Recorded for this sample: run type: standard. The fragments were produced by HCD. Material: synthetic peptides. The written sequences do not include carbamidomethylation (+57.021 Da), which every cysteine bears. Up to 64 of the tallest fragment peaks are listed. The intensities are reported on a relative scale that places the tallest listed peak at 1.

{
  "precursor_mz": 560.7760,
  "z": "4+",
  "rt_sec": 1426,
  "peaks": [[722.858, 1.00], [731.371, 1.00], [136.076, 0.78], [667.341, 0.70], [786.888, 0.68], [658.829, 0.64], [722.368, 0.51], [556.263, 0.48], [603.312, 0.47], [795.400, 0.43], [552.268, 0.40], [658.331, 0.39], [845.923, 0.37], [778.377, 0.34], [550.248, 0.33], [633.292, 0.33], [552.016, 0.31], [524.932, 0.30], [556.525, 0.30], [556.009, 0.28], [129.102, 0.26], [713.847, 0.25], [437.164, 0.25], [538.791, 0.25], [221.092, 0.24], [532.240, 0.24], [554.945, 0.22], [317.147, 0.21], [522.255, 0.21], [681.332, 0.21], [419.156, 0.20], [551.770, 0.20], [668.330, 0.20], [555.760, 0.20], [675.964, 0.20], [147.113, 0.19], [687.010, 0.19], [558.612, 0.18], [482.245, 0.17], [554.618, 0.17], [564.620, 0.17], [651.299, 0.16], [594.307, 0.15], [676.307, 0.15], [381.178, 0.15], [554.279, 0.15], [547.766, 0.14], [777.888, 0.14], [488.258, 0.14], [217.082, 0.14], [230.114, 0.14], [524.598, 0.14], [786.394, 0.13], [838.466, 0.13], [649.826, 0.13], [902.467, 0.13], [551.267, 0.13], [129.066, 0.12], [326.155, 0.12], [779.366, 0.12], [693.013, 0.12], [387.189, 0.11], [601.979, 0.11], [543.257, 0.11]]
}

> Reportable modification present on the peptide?
None.

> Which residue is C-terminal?
Lysine, K.

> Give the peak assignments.
y1-H2O+ 129.102; immonium Y 136.076; y1+ 147.113; internal-SE 217.082; b2+ 221.092; internal-TQ 230.114; internal-GSEL 387.189; b4-H2O+ 419.156; b4+ 437.164; a5+ 522.255; b5-H2O+ 532.240; y9++ 538.791; b5+ 550.248; precursor-NH3++++ 556.525; y10-H2O++ 594.307; y15+++ 601.979; y10++ 603.312; b6-H2O+ 633.292; b6+ 651.299; y11-H2O++ 658.331; y11-NH3++ 658.829; y11++ 667.341; y18+++ 693.013; y12-H2O++ 722.368; y12-NH3++ 722.858; y12++ 731.371; y13-H2O++ 786.394; y13-NH3++ 786.888; y13++ 795.400; y7+ 838.466; y14++ 845.923; y15++ 902.467

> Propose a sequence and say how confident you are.
YGSELTQQQETHTGEKLYK (0.99)